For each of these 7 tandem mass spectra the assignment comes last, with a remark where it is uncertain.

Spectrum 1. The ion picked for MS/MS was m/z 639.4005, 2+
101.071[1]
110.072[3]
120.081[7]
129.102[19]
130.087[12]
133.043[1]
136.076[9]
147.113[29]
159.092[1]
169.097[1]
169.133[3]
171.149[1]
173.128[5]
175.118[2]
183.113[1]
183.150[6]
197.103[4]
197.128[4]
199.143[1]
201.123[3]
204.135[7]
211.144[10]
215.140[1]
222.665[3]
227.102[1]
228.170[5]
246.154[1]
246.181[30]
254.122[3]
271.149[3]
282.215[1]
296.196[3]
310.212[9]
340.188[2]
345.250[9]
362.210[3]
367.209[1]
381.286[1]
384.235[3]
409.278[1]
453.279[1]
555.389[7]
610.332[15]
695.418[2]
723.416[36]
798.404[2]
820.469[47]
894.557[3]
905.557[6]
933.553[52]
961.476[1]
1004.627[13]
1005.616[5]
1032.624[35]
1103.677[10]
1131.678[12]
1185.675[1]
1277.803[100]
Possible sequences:
- (+57.02)-GRIPEIPLVVK (60%)
Matched peaks:
- y1-H2O, 129.102
- y1-NH3, 130.087
- y1, 147.113
- int VV-CO, 171.149
- int IP-CO, 183.150
- int VV, 199.143
- int IP, 211.144
- int PE, 227.102
- y2-H2O, 228.170
- y2, 246.181
- b2-NH3, 254.122
- b2, 271.149
- int PLV, 310.212
- int IPE, 340.188
- y3, 345.250
- b6²⁺, 362.210
- b3-NH3, 367.209
- b3, 384.235
- y5, 555.389
- b5, 610.332
- a6, 695.418
- b6, 723.416
- b7, 820.469
- a8, 905.557
- b8, 933.553
- a9, 1004.627
- b9, 1032.624
- b10, 1131.678
- p, 1277.803

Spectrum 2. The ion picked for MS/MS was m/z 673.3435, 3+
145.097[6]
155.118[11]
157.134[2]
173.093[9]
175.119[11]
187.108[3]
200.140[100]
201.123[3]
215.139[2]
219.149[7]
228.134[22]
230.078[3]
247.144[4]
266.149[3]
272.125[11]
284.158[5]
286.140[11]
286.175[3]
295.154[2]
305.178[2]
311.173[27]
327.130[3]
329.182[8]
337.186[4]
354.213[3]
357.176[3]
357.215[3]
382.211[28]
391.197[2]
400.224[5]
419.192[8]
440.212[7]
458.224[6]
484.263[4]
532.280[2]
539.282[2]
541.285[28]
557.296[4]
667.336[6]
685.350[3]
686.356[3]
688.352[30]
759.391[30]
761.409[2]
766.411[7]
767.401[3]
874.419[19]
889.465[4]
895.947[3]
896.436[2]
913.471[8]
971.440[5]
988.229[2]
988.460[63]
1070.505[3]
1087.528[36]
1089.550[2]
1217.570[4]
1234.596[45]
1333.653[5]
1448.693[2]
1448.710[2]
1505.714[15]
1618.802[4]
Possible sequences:
- (+57.02)-GLTALGDVFVNDAFGTAHR (60%)
Matched peaks:
- int TA-CO, 145.097
- int TA, 173.093
- y1, 175.119
- a2, 200.140
- int LT, 215.139
- int VF-CO, 219.149
- b2, 228.134
- int ND, 230.078
- int VF, 247.144
- int GDV, 272.125
- int LGD, 286.140
- int LTA, 286.175
- y2-NH3, 295.154
- b3-H2O, 311.173
- b3, 329.182
- int ALGD, 357.176
- b4-H2O, 382.211
- int GDVF, 419.192
- y4, 484.263
- y5, 541.285
- y12²⁺, 667.336
- b7, 685.350
- y6, 688.352
- y7, 759.391
- b8-H2O, 766.411
- y8, 874.419
- y17²⁺, 895.947
- b9-H2O, 913.471
- y9-NH3, 971.440
- y9, 988.460
- y10-NH3, 1070.505
- y10, 1087.528
- y11-NH3, 1217.570
- y11, 1234.596
- y12, 1333.653
- y13, 1448.693
- y14, 1505.714
- y15, 1618.802

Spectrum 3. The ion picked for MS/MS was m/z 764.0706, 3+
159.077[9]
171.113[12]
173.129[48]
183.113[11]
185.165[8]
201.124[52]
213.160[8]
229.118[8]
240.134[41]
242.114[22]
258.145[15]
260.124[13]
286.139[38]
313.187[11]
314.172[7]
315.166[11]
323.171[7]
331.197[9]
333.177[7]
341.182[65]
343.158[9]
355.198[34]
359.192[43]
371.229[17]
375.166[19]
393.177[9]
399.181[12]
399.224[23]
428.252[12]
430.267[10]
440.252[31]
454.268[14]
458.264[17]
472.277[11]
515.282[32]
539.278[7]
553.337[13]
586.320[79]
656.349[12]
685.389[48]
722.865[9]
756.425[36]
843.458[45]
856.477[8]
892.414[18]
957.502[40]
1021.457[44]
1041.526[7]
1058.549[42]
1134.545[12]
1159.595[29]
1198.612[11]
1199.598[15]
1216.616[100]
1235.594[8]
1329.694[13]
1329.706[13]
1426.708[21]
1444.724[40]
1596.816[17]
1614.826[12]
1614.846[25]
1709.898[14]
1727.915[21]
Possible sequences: not identified

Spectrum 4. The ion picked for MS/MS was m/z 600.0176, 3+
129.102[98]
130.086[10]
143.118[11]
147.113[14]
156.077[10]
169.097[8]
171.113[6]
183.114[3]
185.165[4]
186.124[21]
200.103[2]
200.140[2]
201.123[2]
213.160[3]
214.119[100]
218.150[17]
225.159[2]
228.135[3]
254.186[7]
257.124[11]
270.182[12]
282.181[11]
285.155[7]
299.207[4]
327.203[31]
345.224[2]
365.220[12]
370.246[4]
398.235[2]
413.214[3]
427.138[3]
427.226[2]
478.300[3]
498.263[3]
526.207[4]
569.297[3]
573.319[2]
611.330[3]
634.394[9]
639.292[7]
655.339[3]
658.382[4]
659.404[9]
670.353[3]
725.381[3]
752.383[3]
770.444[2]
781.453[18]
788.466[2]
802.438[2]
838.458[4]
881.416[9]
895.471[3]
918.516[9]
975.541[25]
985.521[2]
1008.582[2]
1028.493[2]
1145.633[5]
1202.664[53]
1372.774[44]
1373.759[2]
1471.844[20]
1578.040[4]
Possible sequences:
- (+57.02)-VGIVGIGGIGHFGVLFAK (70%)
Matched peaks:
- a1, 129.102
- y1-NH3, 130.086
- int GI-CO, 143.118
- y1, 147.113
- int GI, 171.113
- y3²⁺, 183.114
- int IV-CO, 185.165
- a2, 186.124
- y2-H2O, 200.140
- y2-NH3, 201.123
- int IV, 213.160
- b2, 214.119
- y2, 218.150
- int GIG, 228.135
- int GIV, 270.182
- int GIGG, 285.155
- a3, 299.207
- b3, 327.203
- y3, 365.220
- y4, 478.300
- y11²⁺, 573.319
- b13²⁺, 611.330
- y6, 634.394
- y13²⁺, 658.382
- y7, 781.453
- y8, 918.516
- y9, 975.541
- y11, 1145.633
- y12, 1202.664
- y14, 1372.774
- y15, 1471.844

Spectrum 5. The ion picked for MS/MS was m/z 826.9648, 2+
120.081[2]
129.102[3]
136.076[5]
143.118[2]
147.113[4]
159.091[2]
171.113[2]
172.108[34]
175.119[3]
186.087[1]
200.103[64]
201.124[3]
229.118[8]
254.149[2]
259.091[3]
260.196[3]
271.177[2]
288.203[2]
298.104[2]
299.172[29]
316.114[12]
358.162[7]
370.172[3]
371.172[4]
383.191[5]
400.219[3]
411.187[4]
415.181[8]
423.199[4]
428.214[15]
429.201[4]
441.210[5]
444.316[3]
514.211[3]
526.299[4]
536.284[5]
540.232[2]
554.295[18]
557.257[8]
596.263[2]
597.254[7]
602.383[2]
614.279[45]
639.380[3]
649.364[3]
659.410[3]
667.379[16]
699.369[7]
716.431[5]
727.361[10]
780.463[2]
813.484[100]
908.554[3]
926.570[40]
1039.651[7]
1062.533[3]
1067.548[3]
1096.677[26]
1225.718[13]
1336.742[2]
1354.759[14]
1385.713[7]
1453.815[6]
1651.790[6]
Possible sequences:
- (+57.02)-AAVEEGILPGGGTALIK (70%)
Matched peaks:
- y1-H2O, 129.102
- int AV-CO, 143.118
- y1, 147.113
- int AV, 171.113
- a2, 172.108
- b2, 200.103
- int VE-CO, 201.124
- int VE, 229.118
- int EE, 259.091
- y2, 260.196
- a3, 271.177
- int EEG-H2O, 298.104
- b3, 299.172
- int EEG, 316.114
- int VEE, 358.162
- int PGGGT, 370.172
- a4, 400.219
- int VEEG, 415.181
- b4, 428.214
- int AVEE, 429.201
- int PGGGTA, 441.210
- y4, 444.316
- b5, 557.257
- b6-H2O, 596.263
- y6, 602.383
- b6, 614.279
- y7, 659.410
- a7, 699.369
- y8, 716.431
- b7, 727.361
- y9, 813.484
- y10-H2O, 908.554
- y10, 926.570
- y11, 1039.651
- y12, 1096.677
- y13, 1225.718
- y14-H2O, 1336.742
- y14, 1354.759
- y15, 1453.815

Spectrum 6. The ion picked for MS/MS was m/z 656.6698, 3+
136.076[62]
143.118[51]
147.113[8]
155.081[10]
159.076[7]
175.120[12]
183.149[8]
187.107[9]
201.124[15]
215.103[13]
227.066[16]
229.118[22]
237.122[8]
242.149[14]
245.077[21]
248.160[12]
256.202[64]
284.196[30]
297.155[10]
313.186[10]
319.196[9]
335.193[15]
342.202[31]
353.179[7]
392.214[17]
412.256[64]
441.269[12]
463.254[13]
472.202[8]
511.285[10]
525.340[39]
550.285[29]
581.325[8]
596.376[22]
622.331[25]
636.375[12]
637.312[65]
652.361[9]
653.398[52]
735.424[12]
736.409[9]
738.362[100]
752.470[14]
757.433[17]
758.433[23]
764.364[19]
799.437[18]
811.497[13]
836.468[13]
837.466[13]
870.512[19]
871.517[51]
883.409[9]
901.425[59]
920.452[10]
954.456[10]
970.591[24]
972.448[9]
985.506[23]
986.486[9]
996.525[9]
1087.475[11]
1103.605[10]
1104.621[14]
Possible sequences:
- (+57.02)-LLQLAGVEDAYTSSAGSTK (75%)
Matched peaks:
- immonium Y, 136.076
- a1, 143.118
- y1, 147.113
- int SA, 159.076
- int VE-CO, 201.124
- int ED-H2O, 227.066
- int VE, 229.118
- int LQ, 242.149
- int ED, 245.077
- y2, 248.160
- a2, 256.202
- b2, 284.196
- int QLA, 313.186
- y3, 335.193
- y4, 392.214
- b3, 412.256
- y5, 463.254
- b4, 525.340
- y6, 550.285
- b5, 596.376
- b6-NH3, 636.375
- y7, 637.312
- b6, 653.398
- y8, 738.362
- b7, 752.470
- y9-H2O, 883.409
- y9, 901.425
- y10-H2O, 954.456
- y10, 972.448
- b9, 996.525
- y11, 1087.475

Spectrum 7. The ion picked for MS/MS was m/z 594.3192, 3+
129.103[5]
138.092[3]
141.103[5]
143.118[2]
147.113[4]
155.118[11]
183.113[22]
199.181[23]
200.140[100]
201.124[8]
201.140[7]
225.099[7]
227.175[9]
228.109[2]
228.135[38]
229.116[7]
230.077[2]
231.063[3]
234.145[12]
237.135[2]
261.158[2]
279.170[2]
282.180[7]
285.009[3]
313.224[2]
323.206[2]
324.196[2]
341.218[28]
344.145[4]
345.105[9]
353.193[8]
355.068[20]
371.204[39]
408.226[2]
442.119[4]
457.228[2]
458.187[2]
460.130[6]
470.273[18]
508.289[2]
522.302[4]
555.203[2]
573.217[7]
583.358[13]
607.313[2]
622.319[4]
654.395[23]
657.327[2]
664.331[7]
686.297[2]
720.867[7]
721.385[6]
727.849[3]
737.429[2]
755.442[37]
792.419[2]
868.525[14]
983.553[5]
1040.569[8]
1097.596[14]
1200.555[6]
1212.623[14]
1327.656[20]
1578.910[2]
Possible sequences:
- NLILDDGGDLTALVHSK (99%)
Modifications: none | Error: -0.5 ppm | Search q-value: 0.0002
Matched peaks:
- y1-H2O, 129.103
- y1, 147.113
- int LI-CO, 199.181
- a2, 200.140
- int HS, 225.099
- int LI, 227.175
- b2, 228.135
- int DGG, 230.077
- int DD, 231.063
- y2, 234.145
- int VH, 237.135
- a3, 313.224
- b3-H2O, 323.206
- b3-NH3, 324.196
- b3, 341.218
- int LDD, 344.145
- int DDGG, 345.105
- y3-H2O, 353.193
- y3, 371.204
- int ILDD, 457.228
- y4, 470.273
- y5, 583.358
- y6, 654.395
- y13²⁺, 664.331
- y14²⁺, 720.867
- y7-H2O, 737.429
- y7, 755.442
- y8, 868.525
- y9, 983.553
- y10, 1040.569
- y11, 1097.596
- y12, 1212.623
- y13, 1327.656

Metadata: The sample under study is from Verticillium dahliae JR2. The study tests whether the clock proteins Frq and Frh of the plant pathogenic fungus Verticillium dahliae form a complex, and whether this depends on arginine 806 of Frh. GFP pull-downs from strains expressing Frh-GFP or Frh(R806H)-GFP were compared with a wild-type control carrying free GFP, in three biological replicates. The protease used was trypsin. Data acquired on Q Exactive HF. Fragment peaks have been charge-reduced to 1+ wherever their charge could be determined.